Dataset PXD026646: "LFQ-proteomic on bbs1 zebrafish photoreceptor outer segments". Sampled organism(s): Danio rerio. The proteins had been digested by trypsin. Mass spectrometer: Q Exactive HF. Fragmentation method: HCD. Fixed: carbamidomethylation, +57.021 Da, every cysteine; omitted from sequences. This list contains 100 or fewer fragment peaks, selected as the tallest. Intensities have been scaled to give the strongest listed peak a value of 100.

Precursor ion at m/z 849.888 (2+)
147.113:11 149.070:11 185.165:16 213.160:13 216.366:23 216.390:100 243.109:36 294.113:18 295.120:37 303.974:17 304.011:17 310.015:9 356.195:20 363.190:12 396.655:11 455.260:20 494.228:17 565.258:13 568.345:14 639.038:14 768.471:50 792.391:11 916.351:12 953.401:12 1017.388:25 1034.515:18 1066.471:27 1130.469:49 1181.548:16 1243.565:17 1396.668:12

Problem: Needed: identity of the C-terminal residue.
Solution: Lysine, written K.

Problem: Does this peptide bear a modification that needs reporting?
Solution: Yes. Mods: oxidation on M7.

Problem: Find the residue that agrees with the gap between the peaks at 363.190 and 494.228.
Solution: Gap: 131.038 | Match: methionine (M) | Residue mass: 131.040

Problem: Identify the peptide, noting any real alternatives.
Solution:
1) SNTGSAM(+15.99)LEQVAMTDK | 99%

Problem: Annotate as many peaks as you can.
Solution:
y9: 1034.515
y4: 494.228
y10: 1181.548
y5: 565.258
y3: 363.190
y13: 1396.668
y1: 147.113
y7: 792.391
Probable co-eluting peptide: VINQILTEM(+15.99)DGM(+15.99)SSK/2 at m/z 849.41, with b2 213.160, b4 455.260, b5 568.345, y9 1017.388, y10 1130.469